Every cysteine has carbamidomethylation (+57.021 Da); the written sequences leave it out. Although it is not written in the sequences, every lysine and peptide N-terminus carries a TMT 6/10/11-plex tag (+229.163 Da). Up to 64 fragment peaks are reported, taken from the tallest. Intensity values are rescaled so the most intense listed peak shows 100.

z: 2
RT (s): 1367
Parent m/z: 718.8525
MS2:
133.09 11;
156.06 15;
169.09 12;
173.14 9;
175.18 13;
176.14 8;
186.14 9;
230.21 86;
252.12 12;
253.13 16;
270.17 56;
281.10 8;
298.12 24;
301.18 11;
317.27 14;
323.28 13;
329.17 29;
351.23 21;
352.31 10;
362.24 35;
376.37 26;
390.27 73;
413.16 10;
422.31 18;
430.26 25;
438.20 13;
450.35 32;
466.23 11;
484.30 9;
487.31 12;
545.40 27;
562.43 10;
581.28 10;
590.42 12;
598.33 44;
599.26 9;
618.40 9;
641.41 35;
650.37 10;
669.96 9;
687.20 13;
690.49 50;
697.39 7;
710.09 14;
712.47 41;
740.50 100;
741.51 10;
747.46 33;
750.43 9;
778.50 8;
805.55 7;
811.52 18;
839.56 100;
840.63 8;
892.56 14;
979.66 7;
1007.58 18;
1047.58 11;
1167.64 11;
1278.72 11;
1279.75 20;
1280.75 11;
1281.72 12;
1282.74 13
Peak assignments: y1 +N = 133.09 | y2 +H = 270.17 | y3 +C = 430.26 | y5 +PA = 598.33 | y6 +V = 697.39 | y10 = 1047.58 | b1 +C = 390.27 | b2 +P = 487.31 | b4 +PG = 641.41 | b5 +V = 740.50 | b6 +V = 839.56 | b8 +PA = 1007.58 | b9 +C = 1167.64 | y2-H2O = 252.12 | y2-NH3 = 253.13 | y3-NH3 = 413.16 | y4-NH3 = 484.30 | y5-NH3 = 581.28 | a1 = 362.24 | a6 = 811.52 | a8 = 979.66 | precursor-H2O^2+ = 710.09 | y5 13C = 599.26 | b5 13C = 741.51 | b6 13C = 840.63
Sequences that fit:
* CPPGVVPACHN - firm, 99%
Modified residues: only the fixed ones
Theoretical neutral mass: 1435.6903 Da
Precursor error: +0.1 ppm
Bond coverage: 8 of 10
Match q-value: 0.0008
Protein: Fatty acid synthase (FASN, P49327)
Protein positions: 634-644
Species: Homo sapiens
Measured neutral mass: 1435.690 Da

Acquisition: The analysed material came from Homo sapiens. Protein cleavage by trypsin. MS2 spectra: HCD, acquired on Orbitrap Fusion. Fragment m/z values are accurate only to about 0.5.